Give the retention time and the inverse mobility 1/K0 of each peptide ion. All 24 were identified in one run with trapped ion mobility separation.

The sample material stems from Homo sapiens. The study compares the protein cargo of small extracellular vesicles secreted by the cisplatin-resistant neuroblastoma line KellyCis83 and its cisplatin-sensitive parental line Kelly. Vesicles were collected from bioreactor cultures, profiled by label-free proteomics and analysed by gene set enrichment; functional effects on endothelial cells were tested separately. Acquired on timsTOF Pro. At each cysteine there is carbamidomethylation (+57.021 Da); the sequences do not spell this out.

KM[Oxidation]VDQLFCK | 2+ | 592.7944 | 17.0 min | 0.884
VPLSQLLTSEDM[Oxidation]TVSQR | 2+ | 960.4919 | 38.3 min | 1.125
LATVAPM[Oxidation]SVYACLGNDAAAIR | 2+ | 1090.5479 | 41.7 min | 1.210
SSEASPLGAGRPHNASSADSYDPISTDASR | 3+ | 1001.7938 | 22.4 min | 0.986
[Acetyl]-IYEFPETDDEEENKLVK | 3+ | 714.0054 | 37.4 min | 0.959
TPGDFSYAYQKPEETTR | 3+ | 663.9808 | 21.7 min | 0.884
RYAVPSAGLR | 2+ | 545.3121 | 16.4 min | 0.873
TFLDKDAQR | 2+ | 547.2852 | 12.4 min | 0.863
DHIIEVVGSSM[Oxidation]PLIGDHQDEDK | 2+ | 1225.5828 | 30.0 min | 1.266
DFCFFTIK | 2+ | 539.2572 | 46.3 min | 0.852
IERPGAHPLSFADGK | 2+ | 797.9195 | 18.0 min | 1.013
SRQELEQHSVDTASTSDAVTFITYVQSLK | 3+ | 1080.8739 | 45.6 min | 1.086
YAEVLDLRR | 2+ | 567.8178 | 22.6 min | 0.908
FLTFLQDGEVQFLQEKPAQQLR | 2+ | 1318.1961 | 48.3 min | 1.354
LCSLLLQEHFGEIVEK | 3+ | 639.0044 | 39.9 min | 0.846
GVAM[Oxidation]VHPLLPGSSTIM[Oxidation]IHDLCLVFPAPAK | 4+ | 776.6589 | 48.2 min | 1.028
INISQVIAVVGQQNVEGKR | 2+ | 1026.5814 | 42.5 min | 1.268
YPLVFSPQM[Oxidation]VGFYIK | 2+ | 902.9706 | 51.3 min | 1.101
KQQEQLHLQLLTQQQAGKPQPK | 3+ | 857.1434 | 20.6 min | 1.049
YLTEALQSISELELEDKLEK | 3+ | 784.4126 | 47.4 min | 1.008
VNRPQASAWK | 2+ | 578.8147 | 11.1 min | 0.884
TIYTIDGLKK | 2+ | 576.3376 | 21.5 min | 0.894
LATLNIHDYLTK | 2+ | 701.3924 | 33.2 min | 1.020
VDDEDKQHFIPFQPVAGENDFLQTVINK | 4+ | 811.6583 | 48.2 min | 1.041